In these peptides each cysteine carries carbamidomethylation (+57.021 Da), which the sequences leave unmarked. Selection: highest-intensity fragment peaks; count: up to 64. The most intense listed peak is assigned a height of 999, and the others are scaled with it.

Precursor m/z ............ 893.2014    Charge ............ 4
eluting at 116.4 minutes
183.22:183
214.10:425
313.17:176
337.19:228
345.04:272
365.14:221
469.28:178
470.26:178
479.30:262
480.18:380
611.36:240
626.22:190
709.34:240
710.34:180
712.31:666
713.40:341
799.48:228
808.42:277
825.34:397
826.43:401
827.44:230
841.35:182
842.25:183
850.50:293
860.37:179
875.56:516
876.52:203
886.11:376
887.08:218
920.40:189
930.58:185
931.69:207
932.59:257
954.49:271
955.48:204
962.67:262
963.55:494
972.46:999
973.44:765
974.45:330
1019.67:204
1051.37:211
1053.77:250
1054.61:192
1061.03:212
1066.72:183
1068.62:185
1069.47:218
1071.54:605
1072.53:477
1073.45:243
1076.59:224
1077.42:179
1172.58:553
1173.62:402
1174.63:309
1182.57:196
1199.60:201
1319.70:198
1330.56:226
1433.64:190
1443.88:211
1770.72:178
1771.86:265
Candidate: no confident match
Neutral mass: 3568.776 Da

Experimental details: Source species: Homo sapiens. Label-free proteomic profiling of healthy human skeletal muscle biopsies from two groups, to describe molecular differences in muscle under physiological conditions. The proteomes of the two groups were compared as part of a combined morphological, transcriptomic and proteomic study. The sample: material: skeletal muscle biopsy; clinical group: healthy (no neuromuscular disorder); extract: whole tissue protein lysate, tryptic digest. The enzyme used for digestion was trypsin. The instrument was Orbitrap Fusion Lumos, and the fragmentation method was HCD. Fragment masses are of low resolution, good to about 0.5 m/z.